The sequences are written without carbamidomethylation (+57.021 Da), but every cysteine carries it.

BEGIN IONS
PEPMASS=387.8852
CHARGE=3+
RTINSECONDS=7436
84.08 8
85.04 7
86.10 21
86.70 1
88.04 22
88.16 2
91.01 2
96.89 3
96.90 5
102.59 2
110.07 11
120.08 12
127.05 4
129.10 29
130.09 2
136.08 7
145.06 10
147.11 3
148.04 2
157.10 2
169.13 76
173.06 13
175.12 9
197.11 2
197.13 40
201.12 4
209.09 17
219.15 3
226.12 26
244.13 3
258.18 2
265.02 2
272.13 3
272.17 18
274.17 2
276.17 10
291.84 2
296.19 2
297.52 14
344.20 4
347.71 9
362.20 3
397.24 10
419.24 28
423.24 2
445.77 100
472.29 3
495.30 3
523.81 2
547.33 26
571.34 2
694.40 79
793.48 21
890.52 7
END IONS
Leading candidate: DGVPVFKFPR
ID confidence: 99%
Elemental formula: C56H84N14O13 | Calculated mass: 1160.6342 Da | Precursor error: -0.4 ppm | Matched intensity: 81% | Bond coverage: 9 of 9 | Source protein: Cytosolic 10-formyltetrahydrofolate dehydrogenase (Aldh1l1, Q8R0Y6) | Protein's organism: Mus musculus | Precursor neutral mass: 1160.634 Da
Peak annotations:
y1 175.12
y2 272.17
y3 419.24
y4 547.33
y4++ 274.17
y5 694.40
y5++ 347.71
y6 793.48
y6++ 397.24
y7 890.52
y7++ 445.77
y7+++ 297.52
y8++ 495.30
y9++ 523.81
b2 173.06
b3 272.13
a1 88.04
a2 145.06
a3 244.13
int. GV-CO 129.10
int. GV 157.10
int. VP-CO 169.13
int. VP 197.13
int. FK 276.17
int. PVF 344.20
int. FKF 423.24
int. PVFK 472.29
immonium K-NH3 84.08
immonium F 120.08

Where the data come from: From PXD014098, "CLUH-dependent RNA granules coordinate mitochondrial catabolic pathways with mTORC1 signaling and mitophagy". The sample was prepared from Mus musculus. The sample: material: primary hepatocytes; genotype: liver-specific Cluh knockout. The enzyme used for digestion was trypsin. The instrument was Q Exactive, and the fragmentation method was HCD.